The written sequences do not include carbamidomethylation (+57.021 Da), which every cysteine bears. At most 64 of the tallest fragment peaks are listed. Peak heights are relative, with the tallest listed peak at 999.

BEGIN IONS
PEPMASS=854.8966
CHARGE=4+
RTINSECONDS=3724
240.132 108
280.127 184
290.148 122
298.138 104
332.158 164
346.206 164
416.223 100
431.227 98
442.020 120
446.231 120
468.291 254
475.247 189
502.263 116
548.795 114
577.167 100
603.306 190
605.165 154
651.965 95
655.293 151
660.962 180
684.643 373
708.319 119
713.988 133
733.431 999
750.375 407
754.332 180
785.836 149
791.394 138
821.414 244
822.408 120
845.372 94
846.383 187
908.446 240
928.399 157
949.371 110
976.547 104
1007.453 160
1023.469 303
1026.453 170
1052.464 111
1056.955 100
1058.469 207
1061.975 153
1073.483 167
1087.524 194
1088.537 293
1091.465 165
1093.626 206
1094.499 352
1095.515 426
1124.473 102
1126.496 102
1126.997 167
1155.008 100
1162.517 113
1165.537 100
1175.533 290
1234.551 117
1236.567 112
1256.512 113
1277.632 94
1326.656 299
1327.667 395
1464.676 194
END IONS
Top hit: (+42.01)-ASPVSDTGASHQQQHHPASSQAAADSAFQEAQK
Assignment confidence: probable, 90%
Elemental formula: C141H214N46O54 | Calculated monoisotopic mass: 3415.5414 Da | Mass error: +4.7 ppm | Intensity explained: 30% | Backbone bonds with an ion: 14 of 32 | Source protein: LIM and calponin homology domains 1 (LIMCH1, A0A671W5Q6) | Protein positions: 2-34 | Species: Sparus aurata | Precursor neutral mass: 3415.557 Da | Stretches of unproven order: A1-P3, S5-H11, H15-Q21, A31-K33
Assignments: 280.127: b3-H2O, 298.138: b3, 346.206: y3, 475.247: y4, 603.306: y5, 660.962: y19+++, 750.375: y6, 821.414: y7, 845.372: y17-NH3++, 908.446: y8, 1007.453: y29+++, 1023.469: y9, 1052.464: b11, 1094.499: y10, 1126.496: b22++, 1126.997: b22++ 13C, 1162.517: b12-H2O, 1165.537: y11, 1236.567: y12

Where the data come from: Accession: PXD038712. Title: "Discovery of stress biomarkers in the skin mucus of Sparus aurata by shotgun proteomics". Sample source (organism): Sparus aurata. Protease: trypsin. Instrument used: Q Exactive.